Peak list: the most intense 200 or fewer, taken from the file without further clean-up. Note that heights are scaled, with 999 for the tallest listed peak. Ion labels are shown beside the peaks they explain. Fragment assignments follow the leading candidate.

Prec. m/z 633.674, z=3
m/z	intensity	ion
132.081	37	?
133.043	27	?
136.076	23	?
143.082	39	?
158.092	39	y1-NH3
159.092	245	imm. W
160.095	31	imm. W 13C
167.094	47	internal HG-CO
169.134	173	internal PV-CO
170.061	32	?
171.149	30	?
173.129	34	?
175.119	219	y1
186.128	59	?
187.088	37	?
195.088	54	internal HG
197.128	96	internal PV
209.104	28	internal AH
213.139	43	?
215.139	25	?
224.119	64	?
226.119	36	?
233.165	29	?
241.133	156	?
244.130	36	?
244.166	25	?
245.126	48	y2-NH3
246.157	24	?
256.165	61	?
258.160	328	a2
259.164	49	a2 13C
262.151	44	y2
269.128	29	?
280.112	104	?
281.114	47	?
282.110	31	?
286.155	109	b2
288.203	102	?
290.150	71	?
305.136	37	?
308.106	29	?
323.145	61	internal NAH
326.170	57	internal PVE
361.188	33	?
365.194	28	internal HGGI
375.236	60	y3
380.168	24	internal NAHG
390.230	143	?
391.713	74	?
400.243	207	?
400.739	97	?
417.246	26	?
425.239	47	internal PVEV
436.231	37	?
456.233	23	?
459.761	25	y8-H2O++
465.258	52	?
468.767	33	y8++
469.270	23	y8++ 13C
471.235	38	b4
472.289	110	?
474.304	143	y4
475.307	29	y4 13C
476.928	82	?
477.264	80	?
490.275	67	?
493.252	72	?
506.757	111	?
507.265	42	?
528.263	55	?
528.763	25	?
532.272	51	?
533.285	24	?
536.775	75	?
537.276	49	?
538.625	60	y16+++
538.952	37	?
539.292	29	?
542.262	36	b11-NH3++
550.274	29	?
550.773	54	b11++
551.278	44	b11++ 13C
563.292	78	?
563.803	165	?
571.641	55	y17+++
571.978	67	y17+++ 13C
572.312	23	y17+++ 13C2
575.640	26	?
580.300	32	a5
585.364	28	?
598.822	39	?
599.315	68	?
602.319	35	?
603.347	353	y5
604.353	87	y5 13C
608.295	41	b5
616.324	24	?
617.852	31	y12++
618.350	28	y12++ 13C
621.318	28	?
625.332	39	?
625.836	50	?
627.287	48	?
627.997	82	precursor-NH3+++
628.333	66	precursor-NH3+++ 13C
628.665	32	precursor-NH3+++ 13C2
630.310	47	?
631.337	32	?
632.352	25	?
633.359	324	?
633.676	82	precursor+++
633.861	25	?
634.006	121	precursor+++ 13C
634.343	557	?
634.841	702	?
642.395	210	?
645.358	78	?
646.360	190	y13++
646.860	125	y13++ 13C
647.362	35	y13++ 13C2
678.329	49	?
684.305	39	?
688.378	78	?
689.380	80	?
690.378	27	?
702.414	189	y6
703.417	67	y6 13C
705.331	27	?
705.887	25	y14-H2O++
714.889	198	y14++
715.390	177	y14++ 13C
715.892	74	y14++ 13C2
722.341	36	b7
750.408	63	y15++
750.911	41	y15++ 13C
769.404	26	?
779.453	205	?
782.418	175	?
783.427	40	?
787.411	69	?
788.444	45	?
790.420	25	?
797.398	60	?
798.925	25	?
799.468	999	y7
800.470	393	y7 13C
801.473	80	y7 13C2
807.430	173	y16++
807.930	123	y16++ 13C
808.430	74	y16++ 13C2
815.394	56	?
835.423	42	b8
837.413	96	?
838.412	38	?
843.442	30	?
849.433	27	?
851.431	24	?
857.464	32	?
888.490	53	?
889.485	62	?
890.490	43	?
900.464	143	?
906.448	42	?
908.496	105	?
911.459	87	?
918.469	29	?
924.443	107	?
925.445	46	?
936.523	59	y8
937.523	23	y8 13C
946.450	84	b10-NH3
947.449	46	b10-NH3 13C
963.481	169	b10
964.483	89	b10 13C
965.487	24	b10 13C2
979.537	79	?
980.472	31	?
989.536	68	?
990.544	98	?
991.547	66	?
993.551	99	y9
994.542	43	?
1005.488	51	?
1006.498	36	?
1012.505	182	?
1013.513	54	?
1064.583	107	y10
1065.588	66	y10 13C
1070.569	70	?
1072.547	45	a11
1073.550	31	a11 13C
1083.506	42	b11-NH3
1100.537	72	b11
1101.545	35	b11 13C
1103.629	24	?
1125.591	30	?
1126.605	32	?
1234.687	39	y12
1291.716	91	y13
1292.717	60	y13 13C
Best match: WVNAHGGIAGHPVEVISR
Confidence in the match: 99%
Lower-ranked matches: none
Mods: none
Theoretical neutral mass: 1897.9911 Da
Explained intensity: 48%
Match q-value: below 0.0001
Species: Frankia alni
Measured neutral mass: 1898.000 Da
Residues whose order the peaks leave open: none

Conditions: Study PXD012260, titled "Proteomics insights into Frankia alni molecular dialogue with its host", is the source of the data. Sampled organism(s): Frankia alni ACN14a. Experimental condition: strain: ACN14a. Proteolysis: trypsin. Spectra were acquired on Q Exactive.